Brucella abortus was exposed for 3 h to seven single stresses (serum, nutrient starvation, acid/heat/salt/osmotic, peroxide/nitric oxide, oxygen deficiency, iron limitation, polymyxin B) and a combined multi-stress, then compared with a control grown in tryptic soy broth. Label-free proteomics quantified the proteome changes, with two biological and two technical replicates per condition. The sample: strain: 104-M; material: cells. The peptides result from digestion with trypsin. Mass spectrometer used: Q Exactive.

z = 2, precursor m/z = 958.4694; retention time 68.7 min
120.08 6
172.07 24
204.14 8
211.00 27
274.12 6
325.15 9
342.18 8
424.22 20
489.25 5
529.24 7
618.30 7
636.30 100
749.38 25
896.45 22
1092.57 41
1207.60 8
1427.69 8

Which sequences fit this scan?
- GNIGFGYDPVFLPDGYGK (99%)

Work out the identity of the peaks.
{"636.30": "y6", "1092.57": "y10", "749.38": "y7", "172.07": "b2", "896.45": "y8", "424.22": "y4", "325.15": "b4-NH3", "204.14": "y2", "1427.69": "y13", "342.18": "b4", "1207.60": "y11", "529.24": "b6-NH3", "618.30": "y6-H2O", "120.08": "imm. F", "489.25": "b5"}

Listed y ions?
y2, y4, y6, y7, y8, y10, y11 and y13.

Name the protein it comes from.
dITP/XTP pyrophosphatase (BruAb1_0171, Q57FK2), residues 159 to 176.